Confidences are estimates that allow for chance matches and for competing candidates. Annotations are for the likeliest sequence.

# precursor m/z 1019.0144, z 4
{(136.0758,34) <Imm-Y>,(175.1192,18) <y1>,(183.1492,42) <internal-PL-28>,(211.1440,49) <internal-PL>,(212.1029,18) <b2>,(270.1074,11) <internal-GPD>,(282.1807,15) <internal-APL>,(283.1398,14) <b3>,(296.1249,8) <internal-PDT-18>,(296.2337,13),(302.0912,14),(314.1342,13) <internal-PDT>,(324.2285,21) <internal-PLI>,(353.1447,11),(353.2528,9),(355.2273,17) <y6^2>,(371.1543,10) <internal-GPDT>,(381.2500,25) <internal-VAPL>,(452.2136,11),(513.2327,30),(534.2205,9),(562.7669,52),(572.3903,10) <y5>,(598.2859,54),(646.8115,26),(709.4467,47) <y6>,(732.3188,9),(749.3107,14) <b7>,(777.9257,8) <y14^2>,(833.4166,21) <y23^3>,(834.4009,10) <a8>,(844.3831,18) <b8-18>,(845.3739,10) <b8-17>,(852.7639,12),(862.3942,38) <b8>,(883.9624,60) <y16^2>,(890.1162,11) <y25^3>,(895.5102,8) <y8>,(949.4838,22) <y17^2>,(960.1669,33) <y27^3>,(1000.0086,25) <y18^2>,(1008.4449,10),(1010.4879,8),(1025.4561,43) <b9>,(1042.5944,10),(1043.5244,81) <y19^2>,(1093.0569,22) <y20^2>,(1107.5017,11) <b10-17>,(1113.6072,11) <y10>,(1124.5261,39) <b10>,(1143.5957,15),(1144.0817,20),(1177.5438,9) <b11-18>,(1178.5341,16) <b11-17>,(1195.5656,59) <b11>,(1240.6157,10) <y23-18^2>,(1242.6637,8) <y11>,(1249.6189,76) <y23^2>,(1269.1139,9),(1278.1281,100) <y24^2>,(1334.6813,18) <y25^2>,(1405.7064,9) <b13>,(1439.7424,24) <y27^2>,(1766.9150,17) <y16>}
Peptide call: PNAYSDTLYVAPLIGPDTVSTMPDQALEAFADHGIVKR
P(correct): 45%
Runners-up: NPAYSDTLYVAPLIGPDTVSTMPDQALEAFADHGIVKR - 30%
Measured neutral mass: 4072.028 Da

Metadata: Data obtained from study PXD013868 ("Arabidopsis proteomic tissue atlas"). Derived from Arabidopsis thaliana. Sample conditions: strain: Columbia-0; genotype: wild type. The digest was prepared with trypsin. The measurements used Q Exactive HF as the mass spectrometer and HCD for fragmentation.